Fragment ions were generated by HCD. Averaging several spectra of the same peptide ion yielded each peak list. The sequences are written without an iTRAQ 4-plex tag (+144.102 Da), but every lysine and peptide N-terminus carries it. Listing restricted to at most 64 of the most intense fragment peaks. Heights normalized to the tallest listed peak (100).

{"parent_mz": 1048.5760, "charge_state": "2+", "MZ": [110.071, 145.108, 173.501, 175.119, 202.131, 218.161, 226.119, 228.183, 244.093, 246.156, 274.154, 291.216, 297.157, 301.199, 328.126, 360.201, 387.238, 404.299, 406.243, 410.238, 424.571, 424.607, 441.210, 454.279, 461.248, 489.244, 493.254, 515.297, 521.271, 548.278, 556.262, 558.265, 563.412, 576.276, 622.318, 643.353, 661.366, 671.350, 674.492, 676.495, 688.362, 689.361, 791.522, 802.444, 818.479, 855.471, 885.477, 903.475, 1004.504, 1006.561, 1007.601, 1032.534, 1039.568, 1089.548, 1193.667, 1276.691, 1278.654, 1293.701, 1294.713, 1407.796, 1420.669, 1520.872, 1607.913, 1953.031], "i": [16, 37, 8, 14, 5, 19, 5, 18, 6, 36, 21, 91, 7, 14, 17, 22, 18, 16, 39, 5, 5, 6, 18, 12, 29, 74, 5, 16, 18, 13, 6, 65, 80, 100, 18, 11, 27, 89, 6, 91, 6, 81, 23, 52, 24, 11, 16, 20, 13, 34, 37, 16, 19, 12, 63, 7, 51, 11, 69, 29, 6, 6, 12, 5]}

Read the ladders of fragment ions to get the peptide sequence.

Charge 2+ and m/z 1048.5760 put the neutral mass of the precursor at 2095.137 Da.

From a start of water plus a proton (19.018), the y ions read from the C-terminal end:
y1 291.216: +272.198 = K(+144.10)
y2 563.412: +272.196 = K(+144.10)
y3 676.495: +113.083 = L/I
y4 791.522: +115.027 = D
y6 1007.601: +216.079 = tentatively C + L/I, or D + T, or E + S, order unknown
y 1193.667: +186.066 = tentatively W, or A + D, or E + G, order unknown
y 1294.713: +101.046 = T
y 1407.796: +113.083 = L/I
y 1520.872: +113.076 = L/I
y 1607.913: +87.041 = S
Step from the last y ion to MH+: 488.23 = a stretch that the mass alone does not identify

Starting from a proton (1.007), the b series reads from the N-terminus:
b1 246.156: +245.149 = T with the terminal +144.10
b2 360.201: +114.045 = N
b3 489.244: +129.043 = E
b4 576.276: +87.032 = S
b5 689.361: +113.085 = L/I
b6 802.444: +113.083 = L/I
b 1089.548: +287.104 = a stretch that the mass alone does not identify
b 1420.669: +331.121 = a stretch that the mass alone does not identify
What is left from the last b ion to MH+ less water: 657.47 = a stretch that the mass alone does not identify

Putting the steps together: TNESLLT(186.066 Da)(216.079 Da)DLKK. This is not a full sequence. Mass does not tell L from I, so L stands for either.

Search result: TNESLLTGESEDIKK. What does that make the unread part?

GE weighs 186.064, for the gap of 186.066.
SE weighs 216.075, for the gap of 216.079.
Calculated mass 2095.137 Da; observed 2095.137 Da.

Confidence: very strong
Peak labels: 291.216 is y1; 563.412 is y2; 676.495 is y3; 791.522 is y4; 1007.601 is y6; 1193.667 is y8; 1294.713 is y9; 1407.796 is y10; 1520.872 is y11; 1607.913 is y12; 246.156 is b1; 360.201 is b2; 489.244 is b3; 576.276 is b4; 689.361 is b5; 802.444 is b6; 1089.548 is b9; 1420.669 is b12; 1276.691 is y9-H2O; 558.265 is b4-H2O; 671.350 is b5-H2O; 885.477 is b7-H2O; 218.161 is a1; 461.248 is a3; 548.278 is a4; 661.366 is a5; 1039.568 is parent-H2O^2+; 244.093 is int(NE); 145.108 is intact tag